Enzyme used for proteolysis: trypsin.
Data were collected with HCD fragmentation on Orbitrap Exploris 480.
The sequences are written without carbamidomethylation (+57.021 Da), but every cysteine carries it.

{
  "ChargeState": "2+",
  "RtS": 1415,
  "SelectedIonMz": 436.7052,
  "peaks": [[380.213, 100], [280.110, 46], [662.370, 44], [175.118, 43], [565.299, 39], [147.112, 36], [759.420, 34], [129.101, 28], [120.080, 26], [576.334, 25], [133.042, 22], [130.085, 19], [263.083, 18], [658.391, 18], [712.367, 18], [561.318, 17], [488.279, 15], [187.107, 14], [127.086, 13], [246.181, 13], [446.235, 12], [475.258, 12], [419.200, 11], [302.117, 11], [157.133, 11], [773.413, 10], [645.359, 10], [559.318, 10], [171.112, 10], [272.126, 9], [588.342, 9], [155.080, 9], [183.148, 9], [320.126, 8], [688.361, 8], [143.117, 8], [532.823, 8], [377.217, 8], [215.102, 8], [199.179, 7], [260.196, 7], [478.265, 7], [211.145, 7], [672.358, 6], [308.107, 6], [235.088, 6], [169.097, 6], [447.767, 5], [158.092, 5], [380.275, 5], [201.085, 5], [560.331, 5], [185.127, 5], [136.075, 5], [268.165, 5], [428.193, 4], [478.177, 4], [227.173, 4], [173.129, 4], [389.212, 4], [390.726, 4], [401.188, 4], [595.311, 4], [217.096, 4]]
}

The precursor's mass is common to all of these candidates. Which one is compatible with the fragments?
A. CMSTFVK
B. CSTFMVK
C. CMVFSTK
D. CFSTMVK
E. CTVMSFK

D, that is, CFSTMVK. Ion matches (b and y): 3 for A, 4 for B, 2 for C, 7 for D and 2 for E.

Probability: 99%
Explained peaks: 147.112 is y1 | 246.181 is y2 | 377.217 is y3 | 478.265 is y4 | 565.299 is y5 | 712.367 is y6 | 308.107 is b2 | 129.101 is y1-H2O | 130.085 is y1-NH3 | 478.177 is b4-H2O | 133.042 is a1 | 280.110 is a2 | 428.193 is precursor-NH3²⁺ | 302.117 is STM-H2O internal | 320.126 is STM internal | 120.080 is immonium F